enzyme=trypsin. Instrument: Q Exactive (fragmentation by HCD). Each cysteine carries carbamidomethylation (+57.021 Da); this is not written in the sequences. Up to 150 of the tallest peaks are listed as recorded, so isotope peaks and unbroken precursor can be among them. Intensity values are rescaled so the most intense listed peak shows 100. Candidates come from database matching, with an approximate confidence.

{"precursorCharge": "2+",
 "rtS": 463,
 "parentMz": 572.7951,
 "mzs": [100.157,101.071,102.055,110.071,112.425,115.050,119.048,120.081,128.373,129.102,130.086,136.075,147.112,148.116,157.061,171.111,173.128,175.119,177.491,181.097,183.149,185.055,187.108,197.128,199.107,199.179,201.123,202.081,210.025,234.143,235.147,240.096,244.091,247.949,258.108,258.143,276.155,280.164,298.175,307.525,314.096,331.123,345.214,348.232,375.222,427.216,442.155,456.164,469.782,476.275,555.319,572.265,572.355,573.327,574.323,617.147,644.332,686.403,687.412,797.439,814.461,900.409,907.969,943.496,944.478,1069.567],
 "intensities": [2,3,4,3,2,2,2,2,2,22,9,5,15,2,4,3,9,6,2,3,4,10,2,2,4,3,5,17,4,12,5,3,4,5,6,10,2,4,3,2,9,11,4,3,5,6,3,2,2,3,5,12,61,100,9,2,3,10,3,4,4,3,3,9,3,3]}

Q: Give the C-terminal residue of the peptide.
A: Lysine, symbol K.

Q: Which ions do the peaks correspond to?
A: 147.112: y1; 276.155: y2; 375.222: y3; 686.403: y6; 814.461: y7; 943.496: y8; 202.081: b2; 331.123: b3; 129.102: y1-H2O; 130.086: y1-NH3; 258.143: y2-H2O; 797.439: y7-NH3; 185.055: b2-NH3; 314.096: b3-NH3; 442.155: b4-NH3; 171.111: internal-PT-CO; 173.128: internal-TV-CO; 181.097: internal-PT-H2O; 199.107: internal-PT; 201.123: internal-TV; 240.096: internal-EQ-H2O; 244.091: internal-NE; 258.108: internal-EQ; 280.164: internal-PTV-H2O; 298.175: internal-PTV; 427.216: internal-PTVE; 101.071: immonium Q; 102.055: immonium E; 148.116: y1 M+1; 687.412: y6 M+1

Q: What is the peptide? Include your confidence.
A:
- SNEQLPTVEK | almost certain

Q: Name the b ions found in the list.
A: b2 and b3.

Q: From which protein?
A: Kinesin-related protein 1 (kif1, Q9NGQ2, Dictyostelium discoideum), residues 1962 to 1971.